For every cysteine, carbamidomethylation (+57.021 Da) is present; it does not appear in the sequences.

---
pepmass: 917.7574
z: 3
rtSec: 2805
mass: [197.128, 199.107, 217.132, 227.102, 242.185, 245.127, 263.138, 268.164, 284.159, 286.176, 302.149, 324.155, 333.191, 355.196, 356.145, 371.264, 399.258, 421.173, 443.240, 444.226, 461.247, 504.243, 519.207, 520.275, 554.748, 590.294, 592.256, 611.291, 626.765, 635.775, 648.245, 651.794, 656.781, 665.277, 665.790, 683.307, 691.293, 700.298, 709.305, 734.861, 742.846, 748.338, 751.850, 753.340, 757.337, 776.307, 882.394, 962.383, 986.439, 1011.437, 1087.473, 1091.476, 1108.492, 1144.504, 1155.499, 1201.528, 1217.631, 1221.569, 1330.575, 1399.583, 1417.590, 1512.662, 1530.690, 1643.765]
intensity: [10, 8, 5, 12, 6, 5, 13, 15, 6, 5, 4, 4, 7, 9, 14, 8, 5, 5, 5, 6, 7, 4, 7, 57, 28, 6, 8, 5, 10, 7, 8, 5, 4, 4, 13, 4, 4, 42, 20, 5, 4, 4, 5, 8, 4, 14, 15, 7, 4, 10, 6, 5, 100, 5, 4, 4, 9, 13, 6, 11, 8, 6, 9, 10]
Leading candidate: FPTLEHCTTGGESLLPEEYEQWK (prob. 0.99)
Mods: only the fixed ones
Molecular formula: C123H179N29O41S
Precursor neutral mass: 2750.250 Da
What each peak is: internal PT (199.107), a2 (217.132), internal PE (227.102), b2 (245.127), y2 (333.191), internal PEE (356.145), internal YEQ (421.173), y3-H2O (443.240), y3-NH3 (444.226), y3 (461.247), internal PEEY (519.207), y8²⁺ (554.748), y4 (590.294), b11-H2O²⁺ (592.256), y9²⁺ (611.291), internal PEEYE (648.245), b12-H2O²⁺ (656.781), b12²⁺ (665.790), b13-H2O²⁺ (700.298), b13²⁺ (709.305), internal PEEYEQ (776.307), y6 (882.394), b8 (986.439), y7 (1011.437), b9 (1087.473), y8-NH3 (1091.476), y8 (1108.492), b10 (1144.504), b11 (1201.528), y9 (1221.569), b12 (1330.575), b13-H2O (1399.583), b13 (1417.590), b14-H2O (1512.662), b14 (1530.690), b15 (1643.765)

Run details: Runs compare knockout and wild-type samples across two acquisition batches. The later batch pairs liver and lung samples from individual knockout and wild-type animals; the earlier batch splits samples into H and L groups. Sample details: material: liver. The protein sample was treated with trypsin for digestion. For these spectra the fragmentation method was HCD.